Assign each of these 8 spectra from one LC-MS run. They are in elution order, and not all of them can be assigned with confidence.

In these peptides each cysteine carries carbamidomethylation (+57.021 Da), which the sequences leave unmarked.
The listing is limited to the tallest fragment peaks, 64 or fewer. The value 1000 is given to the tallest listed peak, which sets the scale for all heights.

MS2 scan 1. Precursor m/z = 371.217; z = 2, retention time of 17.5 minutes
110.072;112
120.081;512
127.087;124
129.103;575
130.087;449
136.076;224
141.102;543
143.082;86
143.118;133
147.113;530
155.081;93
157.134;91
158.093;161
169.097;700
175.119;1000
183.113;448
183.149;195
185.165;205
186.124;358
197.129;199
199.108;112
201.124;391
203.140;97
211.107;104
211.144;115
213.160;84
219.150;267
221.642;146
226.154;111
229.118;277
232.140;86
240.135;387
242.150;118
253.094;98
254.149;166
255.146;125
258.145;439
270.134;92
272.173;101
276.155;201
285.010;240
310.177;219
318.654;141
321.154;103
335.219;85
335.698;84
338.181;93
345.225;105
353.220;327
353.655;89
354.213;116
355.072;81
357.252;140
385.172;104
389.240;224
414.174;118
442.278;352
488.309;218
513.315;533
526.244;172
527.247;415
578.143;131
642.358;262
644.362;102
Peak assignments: y1+ +R at 175.12, y2+ +G at 232.14, y3+ +I at 345.23, y4+ +P at 442.28, y4++ at 221.64, y5+ +A at 513.32, y6+ +E at 642.36, b2+ +VE at 229.12, y1-NH3+ at 158.09, b2-H2O+ at 211.11, a2+ at 201.12
Possible peptides: {"VEAPIGR": "95%"}
Intensity explained: 23%
Neutral mass: 740.419 Da

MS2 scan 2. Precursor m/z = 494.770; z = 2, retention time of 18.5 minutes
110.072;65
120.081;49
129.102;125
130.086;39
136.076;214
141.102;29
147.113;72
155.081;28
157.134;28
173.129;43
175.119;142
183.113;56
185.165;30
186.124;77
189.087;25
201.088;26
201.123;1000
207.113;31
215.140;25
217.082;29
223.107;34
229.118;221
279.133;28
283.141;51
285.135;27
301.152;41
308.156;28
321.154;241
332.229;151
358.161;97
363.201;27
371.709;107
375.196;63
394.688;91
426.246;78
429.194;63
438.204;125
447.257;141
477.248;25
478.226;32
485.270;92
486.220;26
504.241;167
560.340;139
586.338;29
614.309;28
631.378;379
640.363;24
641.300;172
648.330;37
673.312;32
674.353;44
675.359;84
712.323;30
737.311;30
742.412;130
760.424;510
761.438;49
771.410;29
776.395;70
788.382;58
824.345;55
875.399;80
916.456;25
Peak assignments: no ion series assigned
Possible peptides: none found
Neutral mass: 987.525 Da

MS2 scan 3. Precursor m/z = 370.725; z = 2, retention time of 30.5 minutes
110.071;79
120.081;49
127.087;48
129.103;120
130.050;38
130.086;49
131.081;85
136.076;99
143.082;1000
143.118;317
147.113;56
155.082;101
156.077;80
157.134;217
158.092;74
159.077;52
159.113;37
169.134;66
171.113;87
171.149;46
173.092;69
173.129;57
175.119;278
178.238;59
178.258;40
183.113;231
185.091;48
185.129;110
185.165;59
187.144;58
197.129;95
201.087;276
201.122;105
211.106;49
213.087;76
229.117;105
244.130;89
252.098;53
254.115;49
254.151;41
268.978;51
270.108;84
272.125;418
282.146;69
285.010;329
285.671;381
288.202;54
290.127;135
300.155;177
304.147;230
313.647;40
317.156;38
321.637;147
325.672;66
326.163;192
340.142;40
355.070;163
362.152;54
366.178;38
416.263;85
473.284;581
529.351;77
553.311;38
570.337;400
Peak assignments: y1+ +R at 175.12, y3+ +LQ at 416.26, y4+ +G at 473.28, y5+ +P at 570.34, y5++ at 285.67, b2+ +GL at 171.11, y1-NH3+ at 158.09, y5-NH3+ at 553.31, a2+ at 143.12
Possible peptides: {"GLPGLQR": "45%"}
Neutral mass: 739.435 Da

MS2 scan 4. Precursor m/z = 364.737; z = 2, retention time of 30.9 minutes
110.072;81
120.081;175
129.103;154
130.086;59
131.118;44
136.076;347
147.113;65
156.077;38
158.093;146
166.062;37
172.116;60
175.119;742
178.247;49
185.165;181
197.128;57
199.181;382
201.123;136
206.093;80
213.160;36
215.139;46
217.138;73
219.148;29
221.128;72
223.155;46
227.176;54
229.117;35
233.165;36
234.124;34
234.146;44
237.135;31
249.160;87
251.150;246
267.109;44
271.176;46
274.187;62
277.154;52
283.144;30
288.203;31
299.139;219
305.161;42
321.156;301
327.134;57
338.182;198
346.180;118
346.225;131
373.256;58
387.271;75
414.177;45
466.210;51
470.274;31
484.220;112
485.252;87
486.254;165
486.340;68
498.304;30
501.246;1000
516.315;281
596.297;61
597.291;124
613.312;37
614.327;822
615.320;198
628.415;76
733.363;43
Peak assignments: no ion series assigned
Possible peptides: no peptide assigned
Neutral mass: 727.459 Da

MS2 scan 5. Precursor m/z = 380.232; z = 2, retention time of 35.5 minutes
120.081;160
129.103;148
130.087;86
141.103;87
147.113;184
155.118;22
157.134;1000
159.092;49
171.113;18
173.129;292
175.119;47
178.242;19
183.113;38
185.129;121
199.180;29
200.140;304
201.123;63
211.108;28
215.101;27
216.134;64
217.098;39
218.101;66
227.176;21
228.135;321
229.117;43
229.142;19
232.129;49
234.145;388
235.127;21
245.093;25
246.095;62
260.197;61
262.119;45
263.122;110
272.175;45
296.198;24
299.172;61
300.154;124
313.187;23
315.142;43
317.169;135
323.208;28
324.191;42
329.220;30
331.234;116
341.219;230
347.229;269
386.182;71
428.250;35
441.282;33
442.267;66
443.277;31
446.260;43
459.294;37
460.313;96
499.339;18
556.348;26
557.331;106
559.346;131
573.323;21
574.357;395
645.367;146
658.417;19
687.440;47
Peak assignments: y1+ +K at 147.11, y2+ +L at 260.20, y3+ +A at 331.23, y4+ +D at 446.26, y5+ +I at 559.35, y6+ +V at 658.42, b2+ +TV at 201.12, y1-H2O+ at 129.10, y1-NH3+ at 130.09, y4-H2O+ at 428.25, b2-H2O+ at 183.11, b3-H2O+ at 296.20, a2+ at 173.13
Possible peptides: {"TVIDALK": "85%"}
Intensity explained: 19%
Neutral mass: 758.449 Da
Probably co-isolated: AINLLSK/2 at m/z 379.74, with b2+ at 185.13, y2+ at 234.15, b3+ at 299.17, y3+ at 347.23, y4+ at 460.31, y5+ at 574.36, y6+ at 687.44

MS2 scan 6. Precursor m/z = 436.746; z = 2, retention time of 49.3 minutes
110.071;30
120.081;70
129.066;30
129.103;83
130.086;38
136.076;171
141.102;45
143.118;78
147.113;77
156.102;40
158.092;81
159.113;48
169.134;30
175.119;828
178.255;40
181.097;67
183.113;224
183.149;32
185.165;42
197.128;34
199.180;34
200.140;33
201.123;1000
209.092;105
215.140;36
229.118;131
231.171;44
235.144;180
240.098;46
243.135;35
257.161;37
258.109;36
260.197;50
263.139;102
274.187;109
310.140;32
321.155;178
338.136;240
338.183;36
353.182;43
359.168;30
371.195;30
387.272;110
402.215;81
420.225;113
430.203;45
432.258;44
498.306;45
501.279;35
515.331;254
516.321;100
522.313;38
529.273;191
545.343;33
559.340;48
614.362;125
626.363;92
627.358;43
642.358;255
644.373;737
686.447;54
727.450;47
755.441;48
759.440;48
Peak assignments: y1+ +R at 175.12, y2+ +V at 274.19, y3+ +L at 387.27, y4+ +Q at 515.33, y5+ +E at 644.37, b2+ +DI at 229.12, y1-NH3+ at 158.09, y2-NH3+ at 257.16, y4-NH3+ at 498.31, y5-H2O+ at 626.36, a2+ at 201.12, IE-CO internal at 215.14, EQ-H2O internal at 240.10, IE internal at 243.14, EQ internal at 258.11, IEQ-H2O internal at 353.18, IEQ internal at 371.20
Possible peptides: {"DIEQLVR": "90%"}
Intensity explained: 50%
Protein's organism: Moorella thermoacetica
Neutral mass: 871.477 Da

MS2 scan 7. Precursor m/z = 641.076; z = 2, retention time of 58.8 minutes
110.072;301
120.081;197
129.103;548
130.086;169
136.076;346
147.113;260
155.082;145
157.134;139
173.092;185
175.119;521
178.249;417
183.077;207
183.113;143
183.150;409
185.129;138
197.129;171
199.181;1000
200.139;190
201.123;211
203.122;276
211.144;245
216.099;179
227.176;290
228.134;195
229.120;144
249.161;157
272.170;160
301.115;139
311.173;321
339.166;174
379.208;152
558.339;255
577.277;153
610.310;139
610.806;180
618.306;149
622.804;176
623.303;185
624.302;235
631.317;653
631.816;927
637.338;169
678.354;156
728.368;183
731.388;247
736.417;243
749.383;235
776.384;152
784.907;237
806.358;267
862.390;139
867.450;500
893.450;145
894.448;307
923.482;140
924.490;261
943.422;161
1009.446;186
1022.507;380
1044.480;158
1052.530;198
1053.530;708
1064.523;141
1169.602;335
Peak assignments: no ion series assigned
Possible peptides: unknown
Neutral mass: 1280.137 Da

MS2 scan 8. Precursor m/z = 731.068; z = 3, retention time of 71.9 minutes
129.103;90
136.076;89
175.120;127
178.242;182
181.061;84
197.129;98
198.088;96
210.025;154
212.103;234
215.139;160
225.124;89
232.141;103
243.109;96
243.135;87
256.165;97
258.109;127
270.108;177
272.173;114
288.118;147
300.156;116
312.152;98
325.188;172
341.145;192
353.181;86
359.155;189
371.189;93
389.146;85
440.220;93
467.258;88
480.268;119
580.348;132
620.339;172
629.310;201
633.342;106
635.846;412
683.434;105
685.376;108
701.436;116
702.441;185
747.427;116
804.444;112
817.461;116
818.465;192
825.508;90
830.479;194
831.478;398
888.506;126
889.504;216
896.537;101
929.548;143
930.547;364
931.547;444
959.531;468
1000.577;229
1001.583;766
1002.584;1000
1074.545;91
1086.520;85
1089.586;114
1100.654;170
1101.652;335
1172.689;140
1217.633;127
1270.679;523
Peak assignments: y5+ at 620.34, y8+ +PNK at 959.53, y8++ at 480.27, y11+ +PVD at 1270.68, y11++ at 635.85, y12++ +V at 685.38, b2+ +QN at 243.11, y1-H2O+ at 129.10, LAA internal at 256.17, PNL internal at 325.19, PNLAA internal at 467.26, PNLAAL internal at 580.35, imm Y at 136.08
Possible peptides: {"QNPNLAALVPVDPNKPYNVK": "90%"}
Intensity explained: 22%
Neutral mass: 2190.182 Da

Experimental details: Organism(s): Moorella thermoacetica ATCC 39073. Recorded for this sample: strain: ATCC 39073. Proteins were digested with trypsin. The spectra come from Orbitrap Fusion Lumos, and fragmentation was by HCD.